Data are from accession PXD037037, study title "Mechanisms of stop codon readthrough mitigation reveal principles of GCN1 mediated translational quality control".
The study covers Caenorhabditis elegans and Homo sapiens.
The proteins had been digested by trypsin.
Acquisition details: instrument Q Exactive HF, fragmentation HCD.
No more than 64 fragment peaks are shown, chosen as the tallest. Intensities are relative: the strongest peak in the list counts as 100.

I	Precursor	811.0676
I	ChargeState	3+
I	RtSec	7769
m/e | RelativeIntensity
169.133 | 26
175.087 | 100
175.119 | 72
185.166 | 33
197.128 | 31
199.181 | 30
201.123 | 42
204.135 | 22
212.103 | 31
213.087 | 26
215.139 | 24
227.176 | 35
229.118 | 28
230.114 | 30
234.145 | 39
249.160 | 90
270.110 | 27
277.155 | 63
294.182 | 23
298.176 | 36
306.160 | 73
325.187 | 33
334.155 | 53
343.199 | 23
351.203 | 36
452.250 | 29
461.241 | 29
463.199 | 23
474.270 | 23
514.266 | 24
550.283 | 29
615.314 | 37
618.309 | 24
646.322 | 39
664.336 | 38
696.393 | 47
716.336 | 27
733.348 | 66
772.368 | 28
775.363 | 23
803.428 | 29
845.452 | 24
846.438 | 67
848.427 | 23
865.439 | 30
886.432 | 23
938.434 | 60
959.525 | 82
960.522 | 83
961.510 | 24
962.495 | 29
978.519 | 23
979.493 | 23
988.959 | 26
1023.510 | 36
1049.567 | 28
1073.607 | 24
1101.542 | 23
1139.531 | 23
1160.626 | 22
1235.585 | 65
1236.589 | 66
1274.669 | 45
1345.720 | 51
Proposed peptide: LADLHESVLAM(+15.99)PN(+0.98)GYETLVGER, probability 85%
PTMs: oxidation on M11 and deamidation on N13
Theoretical neutral mass: 2430.1737 Da
Error: +3.0 ppm
Intensity explained: 22%
Bond coverage: 8 of 21
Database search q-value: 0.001
Protein's organism: Caenorhabditis elegans
Precursor neutral mass: 2430.181 Da
Order not fixed by the main ion series: L1-V8, P12-N13, E16-E21
Explained peaks:
* 175.119 = y1+
* 618.309 = y11++
* 733.348 = b14++
* 775.363 = y14-NH3++
* 803.428 = y7+
* 865.439 = b8+
* 960.522 = b9-H2O+
* 978.519 = b9+
* 1023.510 = y9+
* 1049.567 = b10+
* 1235.585 = y11+
* 1236.589 = y11+ iso1